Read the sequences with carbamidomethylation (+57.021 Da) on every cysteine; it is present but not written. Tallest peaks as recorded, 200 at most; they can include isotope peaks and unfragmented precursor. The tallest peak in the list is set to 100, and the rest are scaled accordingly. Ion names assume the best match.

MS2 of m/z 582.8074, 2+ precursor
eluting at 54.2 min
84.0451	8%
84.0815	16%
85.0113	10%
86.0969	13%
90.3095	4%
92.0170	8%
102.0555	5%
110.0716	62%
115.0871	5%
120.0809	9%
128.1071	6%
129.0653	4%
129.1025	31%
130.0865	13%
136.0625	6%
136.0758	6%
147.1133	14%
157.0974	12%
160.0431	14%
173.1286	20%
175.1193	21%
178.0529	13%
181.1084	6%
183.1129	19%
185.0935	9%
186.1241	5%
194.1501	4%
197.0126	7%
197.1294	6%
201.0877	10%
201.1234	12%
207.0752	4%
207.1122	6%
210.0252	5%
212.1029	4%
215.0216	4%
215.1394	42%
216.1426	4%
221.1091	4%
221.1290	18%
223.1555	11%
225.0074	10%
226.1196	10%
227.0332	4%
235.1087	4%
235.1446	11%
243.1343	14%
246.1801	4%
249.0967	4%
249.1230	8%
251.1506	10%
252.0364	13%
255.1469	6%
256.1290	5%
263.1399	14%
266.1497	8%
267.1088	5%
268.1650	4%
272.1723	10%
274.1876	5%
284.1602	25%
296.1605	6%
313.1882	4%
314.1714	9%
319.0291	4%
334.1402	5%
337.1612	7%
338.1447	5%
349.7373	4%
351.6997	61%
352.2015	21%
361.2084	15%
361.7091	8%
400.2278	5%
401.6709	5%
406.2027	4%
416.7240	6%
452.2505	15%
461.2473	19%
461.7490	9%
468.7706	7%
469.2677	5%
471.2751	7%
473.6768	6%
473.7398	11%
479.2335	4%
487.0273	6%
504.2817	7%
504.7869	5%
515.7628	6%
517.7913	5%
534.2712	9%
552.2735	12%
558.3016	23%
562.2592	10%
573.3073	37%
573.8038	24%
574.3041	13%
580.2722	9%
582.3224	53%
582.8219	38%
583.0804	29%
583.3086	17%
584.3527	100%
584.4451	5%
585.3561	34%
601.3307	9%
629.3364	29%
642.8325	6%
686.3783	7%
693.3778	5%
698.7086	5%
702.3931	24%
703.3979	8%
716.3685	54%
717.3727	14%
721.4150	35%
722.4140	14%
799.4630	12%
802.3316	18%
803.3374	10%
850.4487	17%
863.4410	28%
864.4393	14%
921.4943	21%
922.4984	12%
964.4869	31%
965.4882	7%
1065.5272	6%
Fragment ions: 84.0451 [immonium Q-NH3]; 120.0809 [immonium F]; 173.1286 [a2]; 175.1193 [y1]; 183.1129 [b2-H2O]; 201.1234 [b2]; 255.1469 [y2-NH3]; 272.1723 [y2]; 284.1602 [b3-H2O]; 400.2278 [y3]; 471.2751 [y4]; 473.7398 [y9-H2O++]; 558.3016 [y5]; 629.3364 [y6]; 716.3685 [y7]; 717.3727 [y7 isotope]; 863.4410 [y8]; 864.4393 [y8 isotope]; 964.4869 [y9]; 965.4882 [y9 isotope]; 1065.5272 [y10]
Ranking:
- VTTFSASAQPR [90%]
Modified residues: none
Chemical formula: C50H81N15O17
Calculated mass: 1163.5935 Da
Explained intensity: 21%
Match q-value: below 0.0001
Measured neutral mass: 1163.600 Da
Residues whose order the peaks leave open: none
Looks chimeric with: ELAEHPNVVR, charge 2, m/z 582.31; its peaks: 243.1343 [b2]; 274.1876 [y2]; 314.1714 [b3]; 580.2722 [b5]; 584.3527 [y5]; 721.4150 [y6]; 850.4487 [y7]; 921.4943 [y8]

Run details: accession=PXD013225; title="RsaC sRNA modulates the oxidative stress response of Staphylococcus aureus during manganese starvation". This sample is of Staphylococcus aureus origin. Sample details: material: cytoplasmic proteins; method: label-free nanoLC-MS/MS. Protease used: trypsin.